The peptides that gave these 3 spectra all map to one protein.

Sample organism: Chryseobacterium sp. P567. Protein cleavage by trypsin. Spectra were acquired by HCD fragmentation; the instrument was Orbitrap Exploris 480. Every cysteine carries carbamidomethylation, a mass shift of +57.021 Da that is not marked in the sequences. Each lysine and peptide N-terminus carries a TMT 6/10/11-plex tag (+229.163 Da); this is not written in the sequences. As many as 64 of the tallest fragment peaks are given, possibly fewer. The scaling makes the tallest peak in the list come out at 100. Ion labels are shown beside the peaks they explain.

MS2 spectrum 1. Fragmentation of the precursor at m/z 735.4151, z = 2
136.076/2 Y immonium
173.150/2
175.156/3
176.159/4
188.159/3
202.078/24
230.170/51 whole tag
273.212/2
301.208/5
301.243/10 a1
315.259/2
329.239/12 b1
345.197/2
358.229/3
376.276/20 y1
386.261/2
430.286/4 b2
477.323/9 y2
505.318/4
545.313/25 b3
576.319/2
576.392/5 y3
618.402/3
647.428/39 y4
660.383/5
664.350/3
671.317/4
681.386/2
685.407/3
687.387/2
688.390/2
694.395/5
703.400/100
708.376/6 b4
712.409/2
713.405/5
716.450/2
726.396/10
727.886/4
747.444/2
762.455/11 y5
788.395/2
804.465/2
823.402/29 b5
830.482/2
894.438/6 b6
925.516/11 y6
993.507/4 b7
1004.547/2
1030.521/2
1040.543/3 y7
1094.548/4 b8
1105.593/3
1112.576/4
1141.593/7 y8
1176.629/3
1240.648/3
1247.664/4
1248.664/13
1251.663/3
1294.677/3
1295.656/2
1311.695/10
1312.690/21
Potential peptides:
#1 VTDYN(+0.98)AVTK (high)

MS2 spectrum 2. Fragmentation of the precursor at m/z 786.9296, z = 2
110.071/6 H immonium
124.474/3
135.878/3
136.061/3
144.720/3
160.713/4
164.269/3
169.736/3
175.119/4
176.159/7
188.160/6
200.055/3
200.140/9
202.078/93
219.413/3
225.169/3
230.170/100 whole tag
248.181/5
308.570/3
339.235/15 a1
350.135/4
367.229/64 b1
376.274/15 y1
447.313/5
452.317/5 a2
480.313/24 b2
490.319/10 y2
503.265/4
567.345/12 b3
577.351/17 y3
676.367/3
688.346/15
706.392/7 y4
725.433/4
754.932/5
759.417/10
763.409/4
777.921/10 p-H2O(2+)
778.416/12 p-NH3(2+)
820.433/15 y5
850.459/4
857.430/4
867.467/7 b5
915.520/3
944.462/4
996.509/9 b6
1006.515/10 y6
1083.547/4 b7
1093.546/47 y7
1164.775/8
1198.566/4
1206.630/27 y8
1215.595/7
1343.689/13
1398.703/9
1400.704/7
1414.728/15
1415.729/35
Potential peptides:
#1 HISWNESNK (high)

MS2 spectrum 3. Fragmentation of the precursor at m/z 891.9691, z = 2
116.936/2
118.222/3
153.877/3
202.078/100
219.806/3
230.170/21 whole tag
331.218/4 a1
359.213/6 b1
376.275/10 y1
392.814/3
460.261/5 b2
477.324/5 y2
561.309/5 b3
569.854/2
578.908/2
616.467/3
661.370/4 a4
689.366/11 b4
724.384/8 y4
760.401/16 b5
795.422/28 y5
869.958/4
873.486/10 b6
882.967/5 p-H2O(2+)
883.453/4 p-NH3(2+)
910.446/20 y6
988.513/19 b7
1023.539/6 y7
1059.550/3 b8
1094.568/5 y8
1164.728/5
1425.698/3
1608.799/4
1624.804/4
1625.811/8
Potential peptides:
#1 ETTQALN(+0.98)ACSTK (high)

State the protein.
Gliding motility-associated C-terminal domain-containing protein (EU348_01685, A0A411DHS2, Chryseobacterium indologenes).

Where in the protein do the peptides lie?
ETTQALNACSTK (538-549), VTDYNAVTK (653-661), HISWNESNK (918-926).

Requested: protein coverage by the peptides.
3% coverage, from 30 of 943 residues.